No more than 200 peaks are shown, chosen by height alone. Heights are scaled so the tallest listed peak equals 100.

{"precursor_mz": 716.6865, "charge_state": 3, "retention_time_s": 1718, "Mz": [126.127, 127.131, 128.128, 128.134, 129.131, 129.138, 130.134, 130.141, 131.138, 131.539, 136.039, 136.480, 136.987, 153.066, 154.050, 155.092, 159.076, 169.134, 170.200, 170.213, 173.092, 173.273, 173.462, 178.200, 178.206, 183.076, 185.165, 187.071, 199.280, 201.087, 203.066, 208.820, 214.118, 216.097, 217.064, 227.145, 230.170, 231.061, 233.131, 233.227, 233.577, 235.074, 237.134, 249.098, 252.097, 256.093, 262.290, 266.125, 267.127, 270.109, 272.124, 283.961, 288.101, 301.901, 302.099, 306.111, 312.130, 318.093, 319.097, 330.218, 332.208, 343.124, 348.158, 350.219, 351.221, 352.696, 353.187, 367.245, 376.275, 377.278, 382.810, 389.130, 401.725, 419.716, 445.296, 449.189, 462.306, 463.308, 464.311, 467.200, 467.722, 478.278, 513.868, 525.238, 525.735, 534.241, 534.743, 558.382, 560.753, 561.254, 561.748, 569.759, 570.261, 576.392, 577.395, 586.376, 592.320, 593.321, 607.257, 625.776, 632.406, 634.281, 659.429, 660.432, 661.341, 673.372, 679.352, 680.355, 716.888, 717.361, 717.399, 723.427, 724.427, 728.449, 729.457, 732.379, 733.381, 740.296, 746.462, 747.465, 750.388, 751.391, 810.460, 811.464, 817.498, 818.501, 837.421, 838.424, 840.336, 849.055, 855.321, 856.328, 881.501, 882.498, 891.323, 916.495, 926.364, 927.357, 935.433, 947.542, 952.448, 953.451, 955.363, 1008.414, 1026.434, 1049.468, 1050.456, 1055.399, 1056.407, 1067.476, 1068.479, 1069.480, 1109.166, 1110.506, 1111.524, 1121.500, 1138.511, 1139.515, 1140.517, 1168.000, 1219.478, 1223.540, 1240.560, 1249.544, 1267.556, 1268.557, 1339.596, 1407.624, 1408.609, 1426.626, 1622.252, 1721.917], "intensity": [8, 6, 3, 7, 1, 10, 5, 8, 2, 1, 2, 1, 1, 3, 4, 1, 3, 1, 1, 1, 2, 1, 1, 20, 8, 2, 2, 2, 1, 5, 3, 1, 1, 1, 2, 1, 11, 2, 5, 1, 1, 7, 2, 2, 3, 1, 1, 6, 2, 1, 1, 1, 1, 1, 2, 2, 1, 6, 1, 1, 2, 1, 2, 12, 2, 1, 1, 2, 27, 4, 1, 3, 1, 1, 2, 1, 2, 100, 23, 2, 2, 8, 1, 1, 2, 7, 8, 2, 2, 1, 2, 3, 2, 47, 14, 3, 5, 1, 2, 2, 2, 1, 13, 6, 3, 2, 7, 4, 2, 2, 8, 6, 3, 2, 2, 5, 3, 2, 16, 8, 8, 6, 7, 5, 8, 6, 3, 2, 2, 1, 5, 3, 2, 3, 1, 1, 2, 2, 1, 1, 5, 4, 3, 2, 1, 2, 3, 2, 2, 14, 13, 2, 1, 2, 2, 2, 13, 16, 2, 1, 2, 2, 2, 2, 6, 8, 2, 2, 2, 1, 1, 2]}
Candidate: LVHQNSASDDAEASM(ox)ISK(tmt) - confident
Elemental formula: C85[13C]4H147N24[15N]O34S
Explained intensity: 78%
Bonds covered: 15 of 17
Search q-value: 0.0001
Observed mass: 2147.038 Da
Residues the ladder does not order: L1-H3
Fragment annotation: y1 (376.275), y2 (463.308), y3 (576.392), y4 (723.427), y5 (810.460), y6 (881.501), b3 (350.219), b4 (478.278), b5 (592.320), b6 (679.352), b7 (750.388), b8 (837.421), b9 (952.448), b10 (1067.476), b10++ (534.241), b11 (1138.511), b11++ (569.759), b12 (1267.556), b12++ (634.281), y2-H2O (445.296), y3-H2O (558.382), y4-CH4SO (659.429), y5-CH4SO (746.462), y6-CH4SO (817.498), b3-H2O (332.208), b6-H2O (661.341), b7-H2O (732.379), b9-H2O++ (467.722), b10-H2O (1049.468), b10-NH3 (1050.456), b10-H2O++ (525.238), b11-H2O++ (560.753), b12-H2O (1249.544), b14-H2O (1407.624), b14-NH3 (1408.609), a2 (185.165), internal SA (159.076), internal AE-CO (173.092), internal AE-H2O (183.076), internal DA (187.071), internal AE (201.087), internal SD (203.066), internal SM(ox)-H2O (217.064), internal DD (231.061), internal SM(ox) (235.074), internal VH (237.134), internal HQ (266.125), internal AEA (272.124), internal ASM(ox)-H2O (288.101), internal DDA (302.099), internal ASM(ox) (306.111), internal SDD (318.093), internal SM(ox)I (348.158), internal ASDD (389.130), internal HQNS (467.200), tag ion (230.170), tag reporter (126.127), tag reporter (127.131), tag reporter (128.128), tag reporter (128.134), tag reporter (129.131), tag reporter (129.138), tag reporter (130.134), tag reporter (130.141), tag reporter (131.138), internal HQ 13C (267.127), internal SDD 13C (319.097), b3 13C (351.221), y1 13C (377.278), y2 13C (464.311), b10++ 13C (534.743), b11-H2O++ 13C (561.254), b11++ 13C (570.261), y3 13C (577.395), b5 13C (593.321), y4-CH4SO 13C (660.432), b6 13C (680.355), y4 13C (724.427), b7-H2O 13C (733.381), y5-CH4SO 13C (747.465), b7 13C (751.391), y5 13C (811.464), y6-CH4SO 13C (818.501), b8 13C (838.424), b9 13C (953.451), b10 13C (1068.479), b10 13C2 (1069.480), b11 13C (1139.515), b11 13C2 (1140.517), b12 13C (1268.557)

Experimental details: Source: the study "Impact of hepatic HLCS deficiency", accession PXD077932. Sample species: Mus musculus. Peptides were produced with trypsin as the protease. The measurements used Orbitrap Fusion Lumos as the mass spectrometer and HCD for fragmentation.